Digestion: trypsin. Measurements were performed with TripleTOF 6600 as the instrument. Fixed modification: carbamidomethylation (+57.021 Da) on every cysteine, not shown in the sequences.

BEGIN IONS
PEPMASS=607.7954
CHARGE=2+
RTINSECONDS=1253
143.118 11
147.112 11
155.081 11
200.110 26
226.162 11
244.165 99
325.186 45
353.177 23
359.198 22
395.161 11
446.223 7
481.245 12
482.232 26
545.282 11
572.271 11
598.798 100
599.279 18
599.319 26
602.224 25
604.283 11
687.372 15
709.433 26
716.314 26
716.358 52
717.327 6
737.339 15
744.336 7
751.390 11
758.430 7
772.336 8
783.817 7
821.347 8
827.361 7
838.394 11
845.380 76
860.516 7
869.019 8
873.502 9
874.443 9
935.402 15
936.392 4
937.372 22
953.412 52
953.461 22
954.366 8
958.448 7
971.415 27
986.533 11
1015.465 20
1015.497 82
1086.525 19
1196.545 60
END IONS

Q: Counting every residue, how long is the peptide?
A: Its length is 11 residues.

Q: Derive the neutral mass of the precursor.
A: The m/z less the proton mass (1.00728), all multiplied by 2, is 1213.576 Da.

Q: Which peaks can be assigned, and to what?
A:
  147.112 y1
  200.110 b2
  244.165 y2
  353.177 b4-NH3
  359.198 y3
  481.245 b5-H2O
  482.232 b5-NH3
  545.282 y4
  598.798 precursor-H2O^2
  599.279 precursor-NH3^2
  716.358 y6
  827.361 y7-H2O
  838.394 b8-H2O
  845.380 y7
  953.412 b9-H2O
  954.366 b9-NH3
  958.448 y8
  971.415 b9
  1015.497 y9
  1086.525 y10

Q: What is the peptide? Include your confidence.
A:
1. QAGLEGNWDPK (confidence 99%)

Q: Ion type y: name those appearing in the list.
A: y1, y2, y3, y4, y6, y7, y8, y9 and y10.

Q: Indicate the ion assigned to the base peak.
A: m/z 598.798 is precursor-H2O^2: the whole peptide after loss of water.

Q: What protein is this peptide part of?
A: TROVE domain-containing protein (T265_00630, A0A075A2B9), residues 539 to 549; the same sequence is also encoded elsewhere (other genes: 1).